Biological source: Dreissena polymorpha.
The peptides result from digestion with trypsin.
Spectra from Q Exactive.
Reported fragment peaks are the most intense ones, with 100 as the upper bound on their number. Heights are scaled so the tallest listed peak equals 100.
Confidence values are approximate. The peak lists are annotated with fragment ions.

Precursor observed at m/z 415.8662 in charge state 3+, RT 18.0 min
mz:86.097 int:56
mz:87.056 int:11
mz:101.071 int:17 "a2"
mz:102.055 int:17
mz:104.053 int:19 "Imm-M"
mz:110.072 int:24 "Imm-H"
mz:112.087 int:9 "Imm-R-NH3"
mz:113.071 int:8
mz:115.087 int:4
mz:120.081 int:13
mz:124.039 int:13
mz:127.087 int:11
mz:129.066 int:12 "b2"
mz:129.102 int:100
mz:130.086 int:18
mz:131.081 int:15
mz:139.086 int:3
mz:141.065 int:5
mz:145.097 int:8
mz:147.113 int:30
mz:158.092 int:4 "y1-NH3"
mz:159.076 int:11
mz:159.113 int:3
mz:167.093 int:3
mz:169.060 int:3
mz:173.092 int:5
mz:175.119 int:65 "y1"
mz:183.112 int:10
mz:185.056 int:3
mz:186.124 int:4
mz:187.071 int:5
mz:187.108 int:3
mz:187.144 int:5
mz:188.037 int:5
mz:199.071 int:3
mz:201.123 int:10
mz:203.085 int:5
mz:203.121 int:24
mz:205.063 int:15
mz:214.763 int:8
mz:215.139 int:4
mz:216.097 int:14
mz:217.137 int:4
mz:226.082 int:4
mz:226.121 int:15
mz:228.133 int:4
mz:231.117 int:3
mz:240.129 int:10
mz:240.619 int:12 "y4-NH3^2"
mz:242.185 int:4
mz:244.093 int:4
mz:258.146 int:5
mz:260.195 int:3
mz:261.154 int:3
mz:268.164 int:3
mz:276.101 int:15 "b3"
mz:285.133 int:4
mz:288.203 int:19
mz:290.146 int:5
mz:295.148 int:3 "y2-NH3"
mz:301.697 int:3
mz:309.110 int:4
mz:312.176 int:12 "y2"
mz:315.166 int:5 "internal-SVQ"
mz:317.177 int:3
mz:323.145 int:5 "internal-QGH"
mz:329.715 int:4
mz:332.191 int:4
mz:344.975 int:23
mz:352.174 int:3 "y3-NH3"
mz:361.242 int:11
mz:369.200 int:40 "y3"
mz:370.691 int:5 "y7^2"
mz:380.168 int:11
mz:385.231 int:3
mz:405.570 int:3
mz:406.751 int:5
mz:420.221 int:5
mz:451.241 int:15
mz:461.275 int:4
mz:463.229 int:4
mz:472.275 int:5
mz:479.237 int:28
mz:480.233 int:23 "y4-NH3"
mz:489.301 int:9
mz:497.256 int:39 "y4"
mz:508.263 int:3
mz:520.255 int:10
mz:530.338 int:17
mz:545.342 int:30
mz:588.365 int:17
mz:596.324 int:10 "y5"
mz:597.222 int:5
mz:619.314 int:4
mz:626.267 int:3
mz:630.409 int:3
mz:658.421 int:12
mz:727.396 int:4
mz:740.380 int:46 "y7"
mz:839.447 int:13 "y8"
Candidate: AGM[Oxidation]MVGSVQGHR
Assignment confidence: 95%
Next best: AGMM[Oxidation]VGSVQGHR (5%)
Modifications: oxidation on M3 | Molecular formula: C49H84N18O16S2 | Error: +1.1 ppm | Bonds covered: 9 of 11 | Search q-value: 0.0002 | Protein: Cornifelin (DPMN_054668, A0A9D4CQT2) | Residues: 12-23 | Measured neutral mass: 1244.577 Da